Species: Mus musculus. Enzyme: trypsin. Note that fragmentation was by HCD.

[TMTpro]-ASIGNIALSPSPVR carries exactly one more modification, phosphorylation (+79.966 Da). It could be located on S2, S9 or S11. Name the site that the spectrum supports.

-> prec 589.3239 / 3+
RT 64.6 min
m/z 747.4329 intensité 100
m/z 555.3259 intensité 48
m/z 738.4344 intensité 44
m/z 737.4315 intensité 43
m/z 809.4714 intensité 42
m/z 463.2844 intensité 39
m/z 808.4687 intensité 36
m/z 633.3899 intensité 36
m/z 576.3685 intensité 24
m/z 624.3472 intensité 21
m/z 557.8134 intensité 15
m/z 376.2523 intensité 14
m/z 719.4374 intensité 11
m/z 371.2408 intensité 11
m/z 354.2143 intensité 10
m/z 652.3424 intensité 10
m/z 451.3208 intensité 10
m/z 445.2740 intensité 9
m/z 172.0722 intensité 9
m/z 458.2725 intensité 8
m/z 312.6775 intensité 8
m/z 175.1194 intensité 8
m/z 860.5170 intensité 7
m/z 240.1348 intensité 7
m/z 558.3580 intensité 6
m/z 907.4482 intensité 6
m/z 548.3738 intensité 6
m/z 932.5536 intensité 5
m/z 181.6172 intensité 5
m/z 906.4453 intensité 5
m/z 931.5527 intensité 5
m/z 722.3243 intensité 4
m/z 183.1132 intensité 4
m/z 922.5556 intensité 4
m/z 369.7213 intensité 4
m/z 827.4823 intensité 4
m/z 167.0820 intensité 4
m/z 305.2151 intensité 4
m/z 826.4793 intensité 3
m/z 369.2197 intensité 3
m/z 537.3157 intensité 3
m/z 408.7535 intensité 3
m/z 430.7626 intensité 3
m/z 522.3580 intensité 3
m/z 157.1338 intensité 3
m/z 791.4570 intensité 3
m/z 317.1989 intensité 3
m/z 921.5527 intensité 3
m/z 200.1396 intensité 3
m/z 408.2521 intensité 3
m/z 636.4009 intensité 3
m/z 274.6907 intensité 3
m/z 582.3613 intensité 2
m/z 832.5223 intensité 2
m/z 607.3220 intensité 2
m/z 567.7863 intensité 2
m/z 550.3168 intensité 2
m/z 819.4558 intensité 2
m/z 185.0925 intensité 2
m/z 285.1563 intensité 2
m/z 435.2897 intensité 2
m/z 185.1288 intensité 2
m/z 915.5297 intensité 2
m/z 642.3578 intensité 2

Modification site S9, peptide [TMTpro]-ASIGNIALS[Phospho]PSPVR. The site that agrees with y4 at 458.2725 and y5 at 555.3259 is S9 and not S11. The evidence from b2 at 463.2844, b4 at 633.3899 and b5 at 747.4329 fits S9 and not S2.

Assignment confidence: secure
Marked peaks:
b5	747.4329
y5	555.3259
y7-98	737.4315
b2	463.2844
y8-98	808.4687
b4	633.3899
b3	576.3685
y6-98	624.3472
b1	376.2523
a5	719.4374
y3	371.2408
y3-17	354.2143
y12^2	652.3424
b2-18	445.2740
internal GN	172.0722
y4	458.2725
y6-98^2	312.6775
y1	175.1194
b6	860.5170
b3-18	558.3580
a3	548.3738
b7 M+1	932.5536
y8	906.4453
b7	931.5527
y6	722.3243
internal PS-18	167.0820
intact tag	305.2151
y7-98^2	369.2197
y5-18	537.3157
internal IA-28	157.1338
y9-98	921.5527
a6	832.5223
internal PS	185.0925
internal IGN	285.1563
a2	435.2897
internal IA	185.1288